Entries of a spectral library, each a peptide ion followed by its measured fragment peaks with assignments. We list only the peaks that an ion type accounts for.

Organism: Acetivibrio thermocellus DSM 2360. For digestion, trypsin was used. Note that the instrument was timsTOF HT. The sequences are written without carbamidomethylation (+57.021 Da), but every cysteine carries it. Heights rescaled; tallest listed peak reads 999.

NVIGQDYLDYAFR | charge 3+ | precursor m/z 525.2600
#1 214.118 83 = b2
#2 301.113 70 = GQD internal
#3 322.186 217 = y2
#4 393.224 139 = y3
#5 512.283 126 = b5
#6 556.288 790 = y4
#7 627.311 275 = b6
#8 671.312 999 = y5
#9 784.400 600 = y6
#10 790.383 166 = b7
#11 1062.503 73 = y8
Conf.: 99%

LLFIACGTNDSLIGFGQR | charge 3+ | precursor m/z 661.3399
#1 201.122 19 = SL internal
#2 227.175 49 = b2
#3 261.160 25 = LF internal
#4 303.174 15 = y2
#5 332.195 30 = FIA internal
#6 339.188 46 = y6++
#7 343.176 22 = y3-NH3
#8 345.160 16 = IAC internal
#9 360.200 133 = y3
#10 374.243 110 = b3
#11 433.150 36 = CGTN internal
#12 445.280 24 = LFIA internal
#13 459.329 14 = a4
#14 487.329 70 = b4
#15 490.243 26 = y4-NH3
#16 492.225 18 = FIAC internal
#17 507.264 192 = y4
#18 530.370 17 = a5
#19 547.257 49 = y5-NH3
#20 558.362 53 = b5
#21 564.288 999 = y5
#22 677.371 515 = y6
#23 704.319 16 = y13-NH3++
#24 718.396 60 = b6
#25 748.354 14 = y14++
#26 775.411 33 = b7
#27 790.455 93 = y7
#28 858.453 23 = b8-H2O
#29 876.453 35 = b8
#30 877.486 84 = y8
#31 990.506 16 = b9
#32 992.515 26 = y9
#33 1105.535 17 = b10
#34 1174.555 88 = b11-H2O
#35 1192.565 38 = b11
#36 1193.563 38 = b11 M+1
#37 1287.643 27 = b12-H2O
#38 1305.647 22 = b12
Conf.: 99%